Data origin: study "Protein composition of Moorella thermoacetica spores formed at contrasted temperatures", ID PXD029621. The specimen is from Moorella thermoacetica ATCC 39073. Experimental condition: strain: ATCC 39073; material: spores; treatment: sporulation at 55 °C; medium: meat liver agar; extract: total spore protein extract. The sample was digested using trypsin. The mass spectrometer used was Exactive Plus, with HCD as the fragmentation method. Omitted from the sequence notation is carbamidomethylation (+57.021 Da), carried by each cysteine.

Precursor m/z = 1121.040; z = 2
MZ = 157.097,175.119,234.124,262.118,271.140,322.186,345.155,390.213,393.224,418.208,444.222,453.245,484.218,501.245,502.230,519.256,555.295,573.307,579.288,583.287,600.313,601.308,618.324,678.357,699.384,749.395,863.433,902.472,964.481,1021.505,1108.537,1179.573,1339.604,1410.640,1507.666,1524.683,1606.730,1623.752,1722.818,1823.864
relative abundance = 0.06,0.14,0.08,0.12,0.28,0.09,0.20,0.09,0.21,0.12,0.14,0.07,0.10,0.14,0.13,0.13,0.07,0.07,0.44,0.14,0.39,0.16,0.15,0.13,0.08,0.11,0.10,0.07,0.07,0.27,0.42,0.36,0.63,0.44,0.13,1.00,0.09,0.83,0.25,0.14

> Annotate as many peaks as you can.
b_2: 157.097
y_1: 175.119
int NF-28: 234.124
int NF: 262.118
b_3: 271.140
y_2: 322.186
a_4: 390.213
y_3: 393.224
b_4: 418.208
b_5-18: 501.245
b_5-17: 502.230
b_5: 519.256
y_5: 579.288
b_6-18: 600.313
b_6: 618.324
y_6: 678.357
b_7-18: 699.384
y_7: 749.395
y_8: 863.433
b_9: 902.472
y_9: 964.481
y_10: 1021.505
y_11: 1108.537
y_12: 1179.573
y_13: 1339.604
y_14: 1410.640
y_15-17: 1507.666
y_15: 1524.683
y_16-17: 1606.730
y_16: 1623.752
y_17: 1722.818
y_18: 1823.864

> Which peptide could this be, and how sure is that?
GVNFTVVNACASGTNAVGEAFR
Estimated confidence: confident

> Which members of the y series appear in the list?
y1, y2, y3, y5, y6, y7, y8, y9, y10, y11, y12, y13, y14, y15, y16, y17 and y18.

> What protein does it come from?
3-oxoacyl-[acyl-carrier-protein] synthase 2 (Moth_0950, Q2RJX3), residues 154 to 175 (not unique: other genes encoding it, 1).

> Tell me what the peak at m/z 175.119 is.
The peak at m/z 175.119 is y_1: the last residue (R), charge 1+.

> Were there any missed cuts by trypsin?
Zero missed sites.